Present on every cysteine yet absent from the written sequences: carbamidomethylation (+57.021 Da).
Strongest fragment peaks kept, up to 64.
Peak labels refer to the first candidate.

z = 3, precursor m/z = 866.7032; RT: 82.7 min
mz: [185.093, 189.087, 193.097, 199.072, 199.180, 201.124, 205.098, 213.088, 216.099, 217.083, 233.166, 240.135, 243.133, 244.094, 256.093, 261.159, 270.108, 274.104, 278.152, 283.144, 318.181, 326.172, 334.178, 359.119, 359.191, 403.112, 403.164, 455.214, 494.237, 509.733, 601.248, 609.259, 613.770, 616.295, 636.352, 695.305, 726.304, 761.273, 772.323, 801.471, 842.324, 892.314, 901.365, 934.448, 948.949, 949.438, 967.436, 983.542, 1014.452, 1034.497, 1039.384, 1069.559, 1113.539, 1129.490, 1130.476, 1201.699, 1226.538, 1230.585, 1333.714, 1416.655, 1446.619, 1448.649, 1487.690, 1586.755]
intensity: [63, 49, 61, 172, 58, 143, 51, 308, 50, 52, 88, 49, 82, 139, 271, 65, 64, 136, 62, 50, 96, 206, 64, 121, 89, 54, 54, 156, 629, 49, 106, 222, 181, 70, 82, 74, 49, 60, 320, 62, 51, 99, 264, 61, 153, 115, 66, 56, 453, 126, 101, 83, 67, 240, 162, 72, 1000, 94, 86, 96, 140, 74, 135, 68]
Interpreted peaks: [(494.237, "y4+"), (609.259, "y5+ +D"), (772.323, "y6+ +Y"), (901.365, "y7+ +E"), (1014.452, "y8+ +L"), (1129.490, "y9+ +D"), (1226.538, "y10+ +P"), (613.770, "y10++"), (695.305, "y11++ +Y"), (1446.619, "y12+ +G"), (244.094, "b2+ +NE"), (359.119, "b3+ +D"), (601.248, "b5+ +LE"), (761.273, "b6+ +C"), (892.314, "b7+ +M"), (1039.384, "b8+ +F"), (216.099, "a2+"), (185.093, "int PD-CO"), (205.098, "int GF"), (213.088, "int PD"), (233.166, "int FL-CO"), (243.133, "int LE"), (261.159, "int FL"), (318.181, "int FLG"), (326.172, "int PDL"), (334.178, "int LGY"), (403.164, "int LEC"), (455.214, "int PDLE")]
Matches:
  NEDLECMFLGYPDLEYDGFDR (prob. 0.99)
Modifications: only the fixed ones
Calculated monoisotopic mass: 2597.0727 Da
Error: +5.8 ppm
Share of listed intensity explained: 63%
Cleavages seen: 15 of 20
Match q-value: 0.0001

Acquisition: Protein cleavage by trypsin. Fragmentation was carried out by HCD.